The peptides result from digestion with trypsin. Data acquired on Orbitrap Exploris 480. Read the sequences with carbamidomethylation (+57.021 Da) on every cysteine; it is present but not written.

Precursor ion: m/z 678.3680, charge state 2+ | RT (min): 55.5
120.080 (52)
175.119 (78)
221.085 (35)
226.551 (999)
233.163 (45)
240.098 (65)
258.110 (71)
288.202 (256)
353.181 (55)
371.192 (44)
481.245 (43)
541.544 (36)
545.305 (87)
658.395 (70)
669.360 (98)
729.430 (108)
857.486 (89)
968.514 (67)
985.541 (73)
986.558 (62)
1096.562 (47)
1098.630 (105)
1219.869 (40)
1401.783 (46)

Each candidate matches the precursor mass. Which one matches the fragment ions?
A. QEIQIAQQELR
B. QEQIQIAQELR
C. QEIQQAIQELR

C: QEIQQAIQELR. Matched b and y ions per candidate: 8 for A, 7 for B and 10 for C.

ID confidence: 99%
Explained peaks: 288.202 [y2+] | 729.430 [y6+] | 1098.630 [y9+] | 669.360 [parent-H2O++] | 857.486 [y7+] | 545.305 [y4+] | 175.119 [y1+] | 985.541 [y8+] | 258.110 [b2+] | 658.395 [y5+] | 968.514 [y8-NH3+] | 240.098 [b2-H2O+] | 353.181 [b3-H2O+] | 371.192 [b3+] | 481.245 [b4-H2O+]